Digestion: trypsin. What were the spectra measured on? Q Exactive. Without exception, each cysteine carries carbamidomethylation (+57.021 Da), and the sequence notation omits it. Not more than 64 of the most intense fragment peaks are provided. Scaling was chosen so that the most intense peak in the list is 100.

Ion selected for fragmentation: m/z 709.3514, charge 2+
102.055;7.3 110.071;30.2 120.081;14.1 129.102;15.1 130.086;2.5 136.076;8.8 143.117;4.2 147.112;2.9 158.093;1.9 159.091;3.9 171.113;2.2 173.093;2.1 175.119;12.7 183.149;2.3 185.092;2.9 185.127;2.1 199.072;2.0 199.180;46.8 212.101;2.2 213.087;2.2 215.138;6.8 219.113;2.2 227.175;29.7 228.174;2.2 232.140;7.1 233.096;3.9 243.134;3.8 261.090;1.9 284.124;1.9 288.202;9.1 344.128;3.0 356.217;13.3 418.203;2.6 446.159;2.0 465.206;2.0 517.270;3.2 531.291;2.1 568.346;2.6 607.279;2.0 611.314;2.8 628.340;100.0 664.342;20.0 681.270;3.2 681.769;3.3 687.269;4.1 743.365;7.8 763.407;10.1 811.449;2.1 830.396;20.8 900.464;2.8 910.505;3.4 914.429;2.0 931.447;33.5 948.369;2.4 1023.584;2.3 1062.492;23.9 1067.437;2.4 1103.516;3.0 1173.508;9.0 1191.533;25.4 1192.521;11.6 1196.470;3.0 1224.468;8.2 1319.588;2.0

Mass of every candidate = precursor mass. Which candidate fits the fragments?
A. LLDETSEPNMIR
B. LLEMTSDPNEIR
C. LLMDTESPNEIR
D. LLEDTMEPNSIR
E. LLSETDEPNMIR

Result: B, LLEMTSDPNEIR.

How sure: 99%
Labelled peaks:
  175.119 y1
  288.202 y2
  531.291 y4
  628.340 y5
  743.365 y6
  830.396 y7
  931.447 y8
  1062.492 y9
  1191.533 y10
  227.175 b2
  356.217 b3
  158.093 y1-NH3
  611.314 y5-NH3
  914.429 y8-NH3
  1173.508 y10-H2O
  199.180 a2
  185.092 DP-CO internal
  212.101 PN internal
  213.087 DP internal
  215.138 LE-CO internal
  233.096 MT internal
  243.134 LE internal
  261.090 EM internal
  102.055 imm. E